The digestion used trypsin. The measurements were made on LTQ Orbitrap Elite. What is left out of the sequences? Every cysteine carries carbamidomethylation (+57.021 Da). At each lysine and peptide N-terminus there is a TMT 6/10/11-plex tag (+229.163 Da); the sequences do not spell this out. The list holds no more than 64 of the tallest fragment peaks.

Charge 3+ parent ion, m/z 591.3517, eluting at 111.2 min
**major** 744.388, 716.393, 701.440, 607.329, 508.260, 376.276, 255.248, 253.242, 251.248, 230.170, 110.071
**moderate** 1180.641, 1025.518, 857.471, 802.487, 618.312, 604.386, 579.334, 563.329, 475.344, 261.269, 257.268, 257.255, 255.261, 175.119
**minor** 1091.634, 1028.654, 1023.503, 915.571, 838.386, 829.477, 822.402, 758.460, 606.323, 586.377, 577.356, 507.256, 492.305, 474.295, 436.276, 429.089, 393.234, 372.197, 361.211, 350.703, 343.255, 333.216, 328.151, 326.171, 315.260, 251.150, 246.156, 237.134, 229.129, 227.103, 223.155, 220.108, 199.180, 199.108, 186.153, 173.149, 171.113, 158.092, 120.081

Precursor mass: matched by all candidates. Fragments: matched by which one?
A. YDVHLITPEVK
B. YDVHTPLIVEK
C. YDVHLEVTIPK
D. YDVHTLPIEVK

Choice A, YDVHLITPEVK.

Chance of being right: 99%
Matched peaks: Imm-H = 110.071; internal TP-CO = 171.113; internal TP = 199.108; internal HL-CO = 223.155; internal PE = 227.103; tag ion = 230.170; internal VH = 237.134; internal HL = 251.150; internal PEV = 326.171; internal TPE = 328.151; y1 = 376.276; b1 = 393.234; y2 = 475.344; b2 = 508.260; a3 = 579.334; y3-H2O = 586.377; y3 = 604.386; b3 = 607.329; y4 = 701.440; a4 = 716.393; b4 = 744.388; y5 = 802.487; a5 = 829.477; b5 = 857.471; y6 = 915.571; y7 = 1028.654